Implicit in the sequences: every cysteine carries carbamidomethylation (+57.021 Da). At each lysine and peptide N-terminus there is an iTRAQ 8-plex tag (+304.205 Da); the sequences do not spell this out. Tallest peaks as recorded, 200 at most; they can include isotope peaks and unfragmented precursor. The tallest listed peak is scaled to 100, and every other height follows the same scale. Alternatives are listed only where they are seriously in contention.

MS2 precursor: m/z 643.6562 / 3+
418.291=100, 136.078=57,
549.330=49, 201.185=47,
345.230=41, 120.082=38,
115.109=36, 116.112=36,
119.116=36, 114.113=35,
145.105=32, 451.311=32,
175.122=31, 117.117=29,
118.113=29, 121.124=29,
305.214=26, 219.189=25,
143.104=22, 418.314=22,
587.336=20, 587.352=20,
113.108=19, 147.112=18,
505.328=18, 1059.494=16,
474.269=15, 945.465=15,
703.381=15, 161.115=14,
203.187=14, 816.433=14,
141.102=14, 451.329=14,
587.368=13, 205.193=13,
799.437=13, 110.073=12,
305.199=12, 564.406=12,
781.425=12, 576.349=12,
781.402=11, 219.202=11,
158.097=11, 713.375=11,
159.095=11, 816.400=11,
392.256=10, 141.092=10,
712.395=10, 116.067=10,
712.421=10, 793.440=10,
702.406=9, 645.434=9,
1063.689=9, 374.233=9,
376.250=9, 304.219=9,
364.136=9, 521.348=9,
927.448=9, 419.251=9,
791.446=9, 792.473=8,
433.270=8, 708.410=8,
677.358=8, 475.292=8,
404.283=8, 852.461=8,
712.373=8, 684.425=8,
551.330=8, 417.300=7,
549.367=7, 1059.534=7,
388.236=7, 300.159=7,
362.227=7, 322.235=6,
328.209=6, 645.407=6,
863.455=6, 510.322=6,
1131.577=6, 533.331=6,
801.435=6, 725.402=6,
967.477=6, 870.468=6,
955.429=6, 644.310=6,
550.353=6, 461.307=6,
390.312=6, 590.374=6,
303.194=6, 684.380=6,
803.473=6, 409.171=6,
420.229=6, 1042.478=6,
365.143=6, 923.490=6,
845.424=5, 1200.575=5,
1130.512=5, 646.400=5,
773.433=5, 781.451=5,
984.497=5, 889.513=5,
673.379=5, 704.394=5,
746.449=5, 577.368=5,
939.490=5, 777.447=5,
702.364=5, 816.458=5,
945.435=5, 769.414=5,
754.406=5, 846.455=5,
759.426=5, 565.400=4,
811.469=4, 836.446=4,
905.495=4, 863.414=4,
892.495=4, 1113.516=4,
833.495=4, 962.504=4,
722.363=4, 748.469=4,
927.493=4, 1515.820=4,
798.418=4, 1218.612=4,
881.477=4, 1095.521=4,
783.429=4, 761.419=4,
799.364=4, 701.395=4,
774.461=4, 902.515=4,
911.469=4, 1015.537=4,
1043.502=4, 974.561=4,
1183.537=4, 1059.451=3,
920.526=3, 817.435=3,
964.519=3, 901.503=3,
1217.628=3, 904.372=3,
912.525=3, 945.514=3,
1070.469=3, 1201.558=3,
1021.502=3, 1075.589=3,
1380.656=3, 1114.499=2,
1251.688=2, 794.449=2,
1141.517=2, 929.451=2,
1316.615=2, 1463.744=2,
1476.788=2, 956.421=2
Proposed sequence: LMYSANENDLEGIR
Posterior probability: 99%
Modifications: only the fixed ones; Formula: C75[13C]7H133N22[15N]O28S; Cleavages seen: 11 of 13
Ions assigned:
418.291 → b1
136.078 → imm Y
549.330 → b2
345.230 → y3
115.109 → tag reporter
116.112 → tag reporter
119.116 → tag reporter
114.113 → tag reporter
175.122 → y1
117.117 → tag reporter
118.113 → tag reporter
305.214 → intact tag
587.352 → y5
113.108 → tag reporter
1059.494 → y9
474.269 → y4
945.465 → y8
816.433 → y7
799.437 → b4
781.425 → b4-H2O
712.395 → b3
521.348 → a2
927.448 → y8-H2O
852.461 → b5-H2O
967.477 → b6-NH3
870.468 → b5
684.380 → y6-H2O
1042.478 → y9-NH3
1200.575 → y11-NH3
984.497 → b6
1113.516 → y10-NH3
798.418 → y7-H2O
817.435 → y7+i
1380.656 → y12

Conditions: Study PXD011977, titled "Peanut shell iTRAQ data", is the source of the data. organism=Arachis hypogaea. Sample details: run type: fraction series; material: shell; extract: high-pH reversed-phase peptide fraction; itraq channels: mixed treatment conditions. The digestion used trypsin. Source instrument: TripleTOF 5600.